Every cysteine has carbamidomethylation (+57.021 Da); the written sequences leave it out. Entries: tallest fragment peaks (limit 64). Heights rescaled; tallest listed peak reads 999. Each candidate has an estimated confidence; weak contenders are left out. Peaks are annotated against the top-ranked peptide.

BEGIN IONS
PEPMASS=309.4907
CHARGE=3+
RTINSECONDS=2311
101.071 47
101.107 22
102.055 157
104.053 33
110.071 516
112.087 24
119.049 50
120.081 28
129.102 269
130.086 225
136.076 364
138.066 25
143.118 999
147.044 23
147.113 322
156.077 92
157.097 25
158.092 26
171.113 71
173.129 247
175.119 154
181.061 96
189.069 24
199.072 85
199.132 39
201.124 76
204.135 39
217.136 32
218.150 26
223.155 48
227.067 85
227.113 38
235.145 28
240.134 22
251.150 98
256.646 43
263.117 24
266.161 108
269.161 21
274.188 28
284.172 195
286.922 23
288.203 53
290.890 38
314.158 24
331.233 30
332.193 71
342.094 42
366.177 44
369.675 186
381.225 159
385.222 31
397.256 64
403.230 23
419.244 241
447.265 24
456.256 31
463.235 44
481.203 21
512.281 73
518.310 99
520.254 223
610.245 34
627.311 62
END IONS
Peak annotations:
ion	m/z
K immonium	101.107
E immonium	102.055
H immonium	110.071
y1-H2O	129.102
y1-NH3	130.086
a2	143.118
y1	147.113
b2	171.113
y3 2+	199.132
int LH-CO	223.155
int LH	251.150
y4 2+	256.646
y2-H2O	266.161
y2	284.172
y5 2+	314.158
int DLH	366.177
y6-H2O 2+	369.675
y3	397.256
int DDLH	481.203
y4	512.281
y5	627.311
Peptide: GIEDDLHK
Estimated confidence: 0.99
Matched intensity: 55% | Bonds covered: 6 of 7 | From protein: Eukaryotic translation initiation factor 3 subunit M (101737255, A0A8R1WIC7) | Stretches of unproven order: G1-I2

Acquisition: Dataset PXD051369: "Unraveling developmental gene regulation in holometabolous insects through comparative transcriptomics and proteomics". The sample comes from Bombyx mori. The sample: material: whole animal; time: egg, freshly laid (white); stage: egg. The peptides come from proteins digested with trypsin. Spectra from Orbitrap Exploris 480, fragmentation method HCD.